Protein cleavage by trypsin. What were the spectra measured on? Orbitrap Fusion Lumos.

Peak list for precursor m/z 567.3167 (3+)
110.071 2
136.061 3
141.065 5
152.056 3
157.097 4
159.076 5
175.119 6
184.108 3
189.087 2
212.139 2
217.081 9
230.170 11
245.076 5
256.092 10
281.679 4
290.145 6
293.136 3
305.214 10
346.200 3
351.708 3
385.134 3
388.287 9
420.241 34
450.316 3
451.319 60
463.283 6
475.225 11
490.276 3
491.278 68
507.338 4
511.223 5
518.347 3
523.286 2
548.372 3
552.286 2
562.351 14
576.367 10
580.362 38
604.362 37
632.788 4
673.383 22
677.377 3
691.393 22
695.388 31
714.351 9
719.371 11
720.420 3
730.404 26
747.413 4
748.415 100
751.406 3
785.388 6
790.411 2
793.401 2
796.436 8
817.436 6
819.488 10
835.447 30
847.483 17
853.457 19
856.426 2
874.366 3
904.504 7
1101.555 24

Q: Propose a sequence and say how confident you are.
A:
  (+304.21)-DAISGVGTDEK(+304.21) 0.99

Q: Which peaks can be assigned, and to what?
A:
ion	m/z
b5	748.415
b2	491.278
y1	451.319
y2	580.362
b3	604.362
b1	420.241
y3	695.388
y5-H2O	835.447
b5-H2O	730.404
b4-H2O	673.383
b4	691.393
y5	853.457
b6	847.483
y2-H2O	562.351
a3	576.367
a6	819.488
tag ion	305.214
int TD	217.081
y4	796.436
b7	904.504
a2	463.283
int GT-H2O	141.065
int GT	159.076
int DE	245.076
int GV	157.097
y2-H2O++	281.679
y3-H2O	677.377
a5	720.420
int TD-CO	189.087

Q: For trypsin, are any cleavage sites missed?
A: It has none.